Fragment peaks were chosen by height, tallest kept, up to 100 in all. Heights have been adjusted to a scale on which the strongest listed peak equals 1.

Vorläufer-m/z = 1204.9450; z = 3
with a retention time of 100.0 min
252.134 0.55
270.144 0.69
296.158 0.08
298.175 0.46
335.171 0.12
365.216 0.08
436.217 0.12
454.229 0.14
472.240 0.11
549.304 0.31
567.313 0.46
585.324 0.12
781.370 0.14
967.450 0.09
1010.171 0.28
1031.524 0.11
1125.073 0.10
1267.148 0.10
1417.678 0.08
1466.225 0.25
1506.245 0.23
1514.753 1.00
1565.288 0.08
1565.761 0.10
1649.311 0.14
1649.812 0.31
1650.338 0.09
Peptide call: TTLPATPPATEGIDADEANLSALASGRPATVSASGFR [60%]
Peak labels: 1031.524 y21++; 1267.148 y26++; 1417.678 y29++; 1466.225 y30++; 1514.753 y31++; 1565.288 y32++; 1649.311 y34++; 585.324 b6+; 1506.245 y31-NH3++; 298.175 b3-H2O+; 567.313 b6-H2O+; 1565.761 b33-NH3++; 252.134 internal PAT-H2O; 270.144 internal PAT; 1649.812 y34++ iso1

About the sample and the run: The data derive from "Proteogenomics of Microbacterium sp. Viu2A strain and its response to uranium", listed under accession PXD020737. The analysed material came from Microbacterium sp. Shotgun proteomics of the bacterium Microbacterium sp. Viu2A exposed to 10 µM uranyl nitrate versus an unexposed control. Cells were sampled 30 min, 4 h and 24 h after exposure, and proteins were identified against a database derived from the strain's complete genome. Experimental condition: strain: Viu2A. Proteins were digested with trypsin. Instrument | Q Exactive HF.